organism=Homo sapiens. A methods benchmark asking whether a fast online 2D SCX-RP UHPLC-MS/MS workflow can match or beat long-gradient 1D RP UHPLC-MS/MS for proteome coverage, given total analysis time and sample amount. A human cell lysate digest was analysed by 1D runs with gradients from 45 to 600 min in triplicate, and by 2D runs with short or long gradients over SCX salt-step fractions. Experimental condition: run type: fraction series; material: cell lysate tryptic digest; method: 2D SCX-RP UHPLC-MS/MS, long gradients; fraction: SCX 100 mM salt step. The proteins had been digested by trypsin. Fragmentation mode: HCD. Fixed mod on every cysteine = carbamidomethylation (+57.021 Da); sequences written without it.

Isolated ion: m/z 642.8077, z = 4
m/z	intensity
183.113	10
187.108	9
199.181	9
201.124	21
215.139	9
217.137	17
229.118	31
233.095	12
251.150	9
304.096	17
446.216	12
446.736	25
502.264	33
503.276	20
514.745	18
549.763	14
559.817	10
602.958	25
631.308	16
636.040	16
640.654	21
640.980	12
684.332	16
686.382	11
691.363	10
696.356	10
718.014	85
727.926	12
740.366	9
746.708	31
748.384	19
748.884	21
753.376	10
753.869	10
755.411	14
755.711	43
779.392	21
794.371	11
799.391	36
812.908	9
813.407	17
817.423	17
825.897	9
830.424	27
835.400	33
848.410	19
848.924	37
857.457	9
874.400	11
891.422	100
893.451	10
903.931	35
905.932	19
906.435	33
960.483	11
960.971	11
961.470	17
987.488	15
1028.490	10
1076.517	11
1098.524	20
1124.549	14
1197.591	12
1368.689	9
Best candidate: (+43.01)-EMITMLHYDLLHHPYEPSGNK
Assignment confidence: 0.99
Could also be: none
Modified residues: carbamylation on the N-terminus
Formula: C114H170N30O34S2
Calculated monoisotopic mass: 2567.1937 Da
Precursor mass error: +3.1 ppm
Intensity explained: 53%
Cleavages seen: 14 of 20
Organism: Homo sapiens
Peaks accounted for:
201.124	int DL-CO
215.139	int IT
229.118	int DL
233.095	int TM
251.150	int LH
304.096	b2+
446.216	y8++
502.264	y5+
514.745	y9++
602.958	y15+++
631.308	y6+
640.654	y16+++
684.332	y17+++
696.356	y12++
718.014	y18+++
753.869	y13++
755.711	y19+++
794.371	y7+
799.391	y20+++
835.400	y14++
874.400	y8-NH3+
891.422	y8+
903.931	y15++
960.483	y16++
1028.490	y9+
1076.517	y18++
1124.549	y19-NH3++